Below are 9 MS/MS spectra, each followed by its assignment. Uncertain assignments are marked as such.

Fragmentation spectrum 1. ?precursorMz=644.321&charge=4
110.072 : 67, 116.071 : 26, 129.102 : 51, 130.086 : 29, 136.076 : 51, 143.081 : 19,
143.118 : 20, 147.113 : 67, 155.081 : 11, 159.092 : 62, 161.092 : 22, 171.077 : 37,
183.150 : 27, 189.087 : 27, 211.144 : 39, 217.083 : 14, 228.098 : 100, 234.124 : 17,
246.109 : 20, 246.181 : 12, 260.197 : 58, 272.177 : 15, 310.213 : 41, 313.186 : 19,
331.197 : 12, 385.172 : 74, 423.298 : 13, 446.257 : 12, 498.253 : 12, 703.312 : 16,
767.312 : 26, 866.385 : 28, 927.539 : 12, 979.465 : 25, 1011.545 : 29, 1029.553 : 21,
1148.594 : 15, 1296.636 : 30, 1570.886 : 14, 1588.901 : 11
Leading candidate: RM(+15.99)QGYDVLWLPGMDHAGIATQAK
Assignment confidence: possible, 60%
Other candidates: anything else - possible, 40%
Assignments:
147.11  y1
1296.64  y13
767.31  b6
866.39  b7
979.47  b8
129.10  y1-H2O
130.09  y1-NH3
703.31  b6-CH4SO
313.19  int AGIA
110.07  immonium H
136.08  immonium Y
159.09  immonium W

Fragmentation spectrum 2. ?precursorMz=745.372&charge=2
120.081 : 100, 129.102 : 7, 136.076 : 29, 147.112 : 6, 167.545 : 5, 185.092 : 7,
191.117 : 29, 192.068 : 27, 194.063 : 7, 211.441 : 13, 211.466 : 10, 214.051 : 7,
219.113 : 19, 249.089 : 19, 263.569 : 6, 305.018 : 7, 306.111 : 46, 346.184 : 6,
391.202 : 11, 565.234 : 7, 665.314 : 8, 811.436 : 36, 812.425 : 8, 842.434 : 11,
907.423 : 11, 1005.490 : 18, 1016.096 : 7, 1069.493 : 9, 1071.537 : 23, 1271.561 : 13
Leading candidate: TM(+15.99)GLPYPGGPQIDK
Assignment confidence: probable, 90%
Other candidates: none
Assignments:
147.11  y1
811.44  y8
1071.54  y10
249.09  b2
306.11  b3
129.10  y1-H2O
185.09  b2-CH4SO
136.08  immonium Y

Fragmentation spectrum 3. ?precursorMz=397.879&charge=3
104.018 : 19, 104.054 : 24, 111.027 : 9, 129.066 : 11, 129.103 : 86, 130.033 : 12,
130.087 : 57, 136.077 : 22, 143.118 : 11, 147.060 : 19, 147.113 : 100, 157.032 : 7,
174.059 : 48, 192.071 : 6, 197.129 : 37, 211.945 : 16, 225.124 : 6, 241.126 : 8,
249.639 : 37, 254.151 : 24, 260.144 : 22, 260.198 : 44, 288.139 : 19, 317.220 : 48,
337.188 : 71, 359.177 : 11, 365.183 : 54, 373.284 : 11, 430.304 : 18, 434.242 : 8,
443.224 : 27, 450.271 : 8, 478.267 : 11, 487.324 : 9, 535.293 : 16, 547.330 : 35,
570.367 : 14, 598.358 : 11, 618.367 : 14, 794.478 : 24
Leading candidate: AKQDMAC[+71.0371]LLK
Assignment confidence: probable, 90%
Other candidates: none
Assignments:
147.11  y1
260.20  y2
373.28  y3
547.33  y4
618.37  y5
443.22  b4
129.10  y1-H2O
130.09  y1-NH3
359.18  int AC[+71.0371]L
104.05  immonium M

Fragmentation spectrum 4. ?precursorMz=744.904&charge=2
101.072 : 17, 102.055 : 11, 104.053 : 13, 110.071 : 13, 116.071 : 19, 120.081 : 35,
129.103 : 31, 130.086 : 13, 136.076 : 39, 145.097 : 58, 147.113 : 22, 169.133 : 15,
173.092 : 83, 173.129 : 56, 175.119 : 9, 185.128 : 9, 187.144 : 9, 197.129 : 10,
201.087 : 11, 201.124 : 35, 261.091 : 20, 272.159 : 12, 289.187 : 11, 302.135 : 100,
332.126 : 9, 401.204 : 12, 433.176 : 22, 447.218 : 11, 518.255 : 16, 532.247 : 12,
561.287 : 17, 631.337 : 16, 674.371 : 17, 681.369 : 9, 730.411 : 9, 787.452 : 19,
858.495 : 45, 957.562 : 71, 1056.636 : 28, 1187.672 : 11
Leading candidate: TAEMIVAIIEEAAK
Assignment confidence: likely, 65%
Other candidates: TAEMVIAIIEEAAK - unlikely, 25%
These differ by one swap of neighbours.
Assignments (top candidate):
147.11  y1
289.19  y3
1056.64  y10
1187.67  y11
173.09  b2
302.14  b3
433.18  b4
129.10  y1-H2O
130.09  y1-NH3
201.12  y2-NH3
272.16  y3-NH3
401.20  y4-NH3
145.10  a2
185.13  int AI
201.09  int AE
261.09  int EM
332.13  int AEM
102.06  immonium E
104.05  immonium M

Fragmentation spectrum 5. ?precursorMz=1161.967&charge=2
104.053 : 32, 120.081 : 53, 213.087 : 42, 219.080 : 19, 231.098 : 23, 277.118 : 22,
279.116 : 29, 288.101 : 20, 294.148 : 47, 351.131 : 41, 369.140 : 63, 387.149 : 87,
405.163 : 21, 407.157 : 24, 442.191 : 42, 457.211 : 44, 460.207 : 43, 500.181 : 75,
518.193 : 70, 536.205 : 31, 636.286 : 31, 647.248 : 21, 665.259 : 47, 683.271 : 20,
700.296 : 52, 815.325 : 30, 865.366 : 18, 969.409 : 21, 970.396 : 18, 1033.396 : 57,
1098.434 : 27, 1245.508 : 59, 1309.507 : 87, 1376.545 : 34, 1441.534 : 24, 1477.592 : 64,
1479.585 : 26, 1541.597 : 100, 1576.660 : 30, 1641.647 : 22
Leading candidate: ETSSMFVTMFESMDNEYM(+15.99)K
Assignment confidence: confident, 99%
Other candidates: none
Assignments:
294.15  y2
457.21  y3
700.30  y5
815.33  y6
1033.40  y8
1309.51  y10
1541.60  y12
231.10  b2
405.16  b4
536.21  b5
683.27  b6
277.12  y2-NH3
1098.43  y9-CH4SO
1245.51  y10-CH4SO
1376.55  y11-CH4SO
1477.59  y12-CH4SO
1576.66  y13-CH4SO
213.09  b2-H2O
387.15  b4-H2O
518.19  b5-H2O
665.26  b6-H2O
219.08  int SM
279.12  int MF
407.16  int NEY
104.05  immonium M
120.08  immonium F

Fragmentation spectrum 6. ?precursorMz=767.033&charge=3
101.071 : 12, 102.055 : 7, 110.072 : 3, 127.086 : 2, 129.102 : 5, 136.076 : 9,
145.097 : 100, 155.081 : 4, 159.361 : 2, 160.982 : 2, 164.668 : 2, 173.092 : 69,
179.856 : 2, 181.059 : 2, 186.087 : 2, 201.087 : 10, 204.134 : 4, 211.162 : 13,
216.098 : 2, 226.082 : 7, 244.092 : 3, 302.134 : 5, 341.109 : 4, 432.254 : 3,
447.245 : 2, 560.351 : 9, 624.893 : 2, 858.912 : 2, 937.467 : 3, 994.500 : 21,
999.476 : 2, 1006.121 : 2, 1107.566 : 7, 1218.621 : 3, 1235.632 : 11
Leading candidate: TAENDGYEAIQLGFDDKREK
Assignment confidence: probable, 90%
Other candidates: none
Assignments:
432.25  y3
560.35  y4
937.47  y7
994.50  y8
1107.57  y9
1235.63  y10
999.48  y17 2+
173.09  b2
302.13  b3
129.10  y1-H2O
1218.62  y10-NH3
155.08  b2-H2O
145.10  a2
201.09  int AE
216.10  int EN-CO
226.08  int EN-H2O
244.09  int EN
101.07  immonium Q
102.06  immonium E
136.08  immonium Y

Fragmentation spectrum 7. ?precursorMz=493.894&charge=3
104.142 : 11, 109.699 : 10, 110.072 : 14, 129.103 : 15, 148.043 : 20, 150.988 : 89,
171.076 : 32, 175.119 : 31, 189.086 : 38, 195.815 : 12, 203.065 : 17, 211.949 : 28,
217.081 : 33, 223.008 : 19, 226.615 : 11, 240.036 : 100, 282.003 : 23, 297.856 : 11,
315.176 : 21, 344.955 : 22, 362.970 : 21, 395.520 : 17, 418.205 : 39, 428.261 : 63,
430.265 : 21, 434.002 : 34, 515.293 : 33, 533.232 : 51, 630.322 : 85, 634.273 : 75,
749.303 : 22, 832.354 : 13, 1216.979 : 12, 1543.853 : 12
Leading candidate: RTGLSDTDTDNER
Assignment confidence: confident, 99%
Other candidates: none
Assignments:
175.12  y1
418.21  y3
533.23  y4
634.27  y5
749.30  y6
315.18  b3
428.26  b4
515.29  b5
630.32  b6
832.35  y7-H2O
189.09  int DT-CO
203.07  int SD
217.08  int DT

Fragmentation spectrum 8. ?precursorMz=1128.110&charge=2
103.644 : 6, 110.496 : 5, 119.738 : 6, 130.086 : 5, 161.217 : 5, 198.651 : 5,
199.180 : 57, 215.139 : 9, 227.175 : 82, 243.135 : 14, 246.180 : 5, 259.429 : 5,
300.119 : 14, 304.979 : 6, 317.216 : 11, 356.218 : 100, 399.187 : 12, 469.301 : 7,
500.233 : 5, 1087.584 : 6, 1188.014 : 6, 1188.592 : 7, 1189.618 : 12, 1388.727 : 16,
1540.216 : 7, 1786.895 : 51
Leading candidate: LLEIPSDVTVTLNDNNTVAVK
Assignment confidence: probable, 90%
Other candidates: none
Assignments:
246.18  y2
317.22  y3
1087.58  y10
1388.73  y13
1786.90  y17
227.18  b2
356.22  b3
469.30  b4
130.09  y1-NH3
199.18  a2
215.14  int TL
243.14  int LE
300.12  int PSD
399.19  int PSDV
500.23  int PSDVT

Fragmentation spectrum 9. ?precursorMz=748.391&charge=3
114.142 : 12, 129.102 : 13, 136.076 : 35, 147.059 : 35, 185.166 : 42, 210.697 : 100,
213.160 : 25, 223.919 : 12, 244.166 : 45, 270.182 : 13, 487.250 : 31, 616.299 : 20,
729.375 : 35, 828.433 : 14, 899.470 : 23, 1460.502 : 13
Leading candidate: VIGIDLGTTNSC[+71.0371]VAVLEGGEPK
Assignment confidence: probable, 90%
Other candidates: none
Assignments:
244.17  y2
487.25  y5
616.30  y6
729.38  y7
828.43  y8
899.47  y9
213.16  b2
270.18  b3
129.10  y1-H2O
185.17  a2

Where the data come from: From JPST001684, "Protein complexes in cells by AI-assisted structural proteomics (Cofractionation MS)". Source organism: Bacillus subtilis subsp. subtilis str. 168. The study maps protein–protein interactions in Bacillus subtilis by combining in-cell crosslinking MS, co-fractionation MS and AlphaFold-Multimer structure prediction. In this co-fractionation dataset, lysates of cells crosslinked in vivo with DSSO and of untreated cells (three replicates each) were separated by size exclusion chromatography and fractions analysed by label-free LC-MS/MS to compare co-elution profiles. Digestion was done with trypsin. Recorded on Q Exactive.